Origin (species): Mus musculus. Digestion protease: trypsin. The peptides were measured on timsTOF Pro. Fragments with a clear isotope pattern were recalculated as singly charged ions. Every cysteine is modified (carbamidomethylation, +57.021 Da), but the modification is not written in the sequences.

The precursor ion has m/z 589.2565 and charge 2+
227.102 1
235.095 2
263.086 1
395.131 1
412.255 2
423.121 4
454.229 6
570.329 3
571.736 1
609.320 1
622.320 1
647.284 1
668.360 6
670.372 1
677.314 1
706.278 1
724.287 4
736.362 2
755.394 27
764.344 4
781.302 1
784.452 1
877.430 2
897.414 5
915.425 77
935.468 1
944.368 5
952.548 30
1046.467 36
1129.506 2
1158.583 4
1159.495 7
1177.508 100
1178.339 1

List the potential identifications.
MMCSK[hydroxyisobutyryl]GYSK
Match probability: 0.90

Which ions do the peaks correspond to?
y4 454.229
y5 668.360
y6 755.394
y7 915.425
y8 1046.467
b2 263.086
b3 423.121
b5 724.287
b6 781.302
b7 944.368
y7-H2O 897.414
b5-H2O 706.278
a2 235.095
parent 1177.508

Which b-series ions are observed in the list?
b2, b3, b5, b6 and b7.

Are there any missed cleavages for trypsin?
None present.

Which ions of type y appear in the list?
y4, y5, y6, y7 and y8.

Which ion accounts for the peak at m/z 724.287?
The identity of the m/z 724.287 peak is b5: the first 5 residues (MMCSK), charge 1+.